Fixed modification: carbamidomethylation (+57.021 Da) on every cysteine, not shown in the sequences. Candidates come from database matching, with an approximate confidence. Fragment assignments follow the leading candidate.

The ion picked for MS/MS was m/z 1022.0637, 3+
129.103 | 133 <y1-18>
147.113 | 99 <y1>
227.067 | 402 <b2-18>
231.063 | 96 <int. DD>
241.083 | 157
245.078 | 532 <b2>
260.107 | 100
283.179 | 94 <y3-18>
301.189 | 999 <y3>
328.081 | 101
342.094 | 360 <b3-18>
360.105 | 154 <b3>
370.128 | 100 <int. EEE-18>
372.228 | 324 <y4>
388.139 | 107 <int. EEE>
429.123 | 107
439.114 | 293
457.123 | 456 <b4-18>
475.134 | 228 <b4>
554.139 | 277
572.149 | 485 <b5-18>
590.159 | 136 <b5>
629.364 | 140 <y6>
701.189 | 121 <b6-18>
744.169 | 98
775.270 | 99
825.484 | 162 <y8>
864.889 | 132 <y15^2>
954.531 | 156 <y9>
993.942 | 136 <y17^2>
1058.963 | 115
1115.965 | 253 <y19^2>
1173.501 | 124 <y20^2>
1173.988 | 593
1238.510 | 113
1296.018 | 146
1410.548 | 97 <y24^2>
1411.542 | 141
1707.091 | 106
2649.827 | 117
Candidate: EDDDDEDDEEEEEEEEEEPVKEAPGK
Confidence in the match: 0.99
Lower-ranked matches: none
Chemical formula: C121H178N28O65; Calculated mass: 3063.1484 Da; Precursor mass error: +6.8 ppm; Intensity explained: 70%; Bond coverage: 14 of 25; Protein: Nucleolin (NCL, P19338); Protein positions: 254-279; Protein's organism: Homo sapiens

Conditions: This sample is of Homo sapiens origin. Sample details: strain: HMEC; material: cell line. The spectra were recorded with HCD fragmentation.